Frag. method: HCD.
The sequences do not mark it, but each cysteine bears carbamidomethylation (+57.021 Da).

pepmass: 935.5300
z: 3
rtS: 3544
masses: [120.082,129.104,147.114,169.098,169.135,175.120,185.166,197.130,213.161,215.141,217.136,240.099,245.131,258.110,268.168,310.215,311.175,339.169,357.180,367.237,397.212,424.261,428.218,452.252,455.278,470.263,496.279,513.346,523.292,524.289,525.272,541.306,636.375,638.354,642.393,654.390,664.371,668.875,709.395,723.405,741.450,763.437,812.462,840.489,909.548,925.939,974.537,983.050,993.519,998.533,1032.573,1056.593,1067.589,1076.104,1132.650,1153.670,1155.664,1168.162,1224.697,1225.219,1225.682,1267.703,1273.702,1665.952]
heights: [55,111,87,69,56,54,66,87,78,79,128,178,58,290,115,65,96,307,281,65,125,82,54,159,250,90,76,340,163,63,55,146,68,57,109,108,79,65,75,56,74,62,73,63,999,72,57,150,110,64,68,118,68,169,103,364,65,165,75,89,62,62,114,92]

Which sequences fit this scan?
  EQVIALSVGNKPSLTNPFPAVEPAVVK (99%)

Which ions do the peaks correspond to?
{"imm(F)": 120.082, "y1-H2O": 129.104, "y1": 147.114, "internal PA": 169.098, "internal VI-CO": 185.166, "internal LT-H2O": 197.130, "internal VI": 213.161, "internal LT": 215.141, "internal PF-CO": 217.136, "b2-H2O": 240.099, "internal PF": 245.131, "b2": 258.110, "internal PAV": 268.168, "b3-H2O": 339.169, "b3": 357.180, "internal PAVV": 367.237, "internal PAVE": 397.212, "b4-H2O": 452.252, "y9^2+": 455.278, "b4": 470.263, "y5": 513.346, "b5-H2O": 523.292, "b5": 541.306, "b6-H2O": 636.375, "y6": 642.393, "b6": 654.390, "b7-H2O": 723.405, "y7": 741.450, "b8": 840.489, "y9": 909.548, "y19-NH3^2+": 974.537, "y19^2+": 983.050, "b20^2+": 1032.573, "y21-NH3^2+": 1067.589, "y21^2+": 1076.104, "y22^2+": 1132.650, "y11": 1153.670, "y23^2+": 1168.162, "y24^2+": 1224.697, "y12": 1267.703, "y16": 1665.952}

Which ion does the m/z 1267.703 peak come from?
You are looking at y12 at m/z 1267.703, which corresponds to the last 12 residues (NPFPAVEPAVVK), charge 1+.

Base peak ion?
The peak at m/z 909.548 comes from y9, that is, the last 9 residues (PAVEPAVVK), charge 1+.

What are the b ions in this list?
b2, b3, b4, b5, b6, b8 and b20.

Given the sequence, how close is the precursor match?
The m/z should be 935.5234 in theory, so the error is +7.1 ppm.